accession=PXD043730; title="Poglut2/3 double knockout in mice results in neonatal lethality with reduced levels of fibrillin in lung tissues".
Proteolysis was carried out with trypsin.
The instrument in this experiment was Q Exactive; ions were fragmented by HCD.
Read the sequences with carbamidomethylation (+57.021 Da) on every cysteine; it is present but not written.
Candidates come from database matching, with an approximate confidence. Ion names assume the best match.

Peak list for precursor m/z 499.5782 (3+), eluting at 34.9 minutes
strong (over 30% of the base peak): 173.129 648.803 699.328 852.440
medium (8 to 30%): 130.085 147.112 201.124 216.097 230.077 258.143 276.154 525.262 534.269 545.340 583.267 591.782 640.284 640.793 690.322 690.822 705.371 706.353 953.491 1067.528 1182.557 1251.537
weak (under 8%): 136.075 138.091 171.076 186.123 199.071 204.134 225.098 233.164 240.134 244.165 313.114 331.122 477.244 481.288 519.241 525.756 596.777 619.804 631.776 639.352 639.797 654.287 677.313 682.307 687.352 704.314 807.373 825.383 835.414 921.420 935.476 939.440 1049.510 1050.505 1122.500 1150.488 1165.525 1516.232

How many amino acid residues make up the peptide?
A total of 12 residues.

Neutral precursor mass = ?
Using (m/z − 1.00728) × 3, the mass is 1495.713 Da.

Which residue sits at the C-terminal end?
K (lysine).

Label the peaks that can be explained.
y1 +K 147.112; y2 +E 276.154; y4 +RL 545.340; y5 +C 705.371; y6 +F 852.440; y7 +T 953.491; y7^2+ 477.244; y8 +N 1067.528; y8^2+ 534.269; y9 +D 1182.557; y9^2+ 591.782; y10^2+ +N 648.803; y11^2+ +T 699.328; b2 +VT 201.124; y1-NH3 130.085; y2-H2O 258.143; y6-NH3 835.414; y7-H2O 935.476; y8-H2O 1049.510; y8-NH3 1050.505; y8-H2O^2+ 525.262; y8-NH3^2+ 525.756; y9-NH3 1165.525; y9-NH3^2+ 583.267; y10-H2O^2+ 639.797; y10-NH3^2+ 640.284; y11-H2O^2+ 690.322; a2 173.129; TN internal 216.097; ND internal 230.077; TND-H2O internal 313.114; TND internal 331.122; y11-H2O^2+ 13C 690.822

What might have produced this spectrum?
VTNDNTFCRLEK
Confidence: 99%

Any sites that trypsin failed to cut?
Yes: after R9 (1 in all).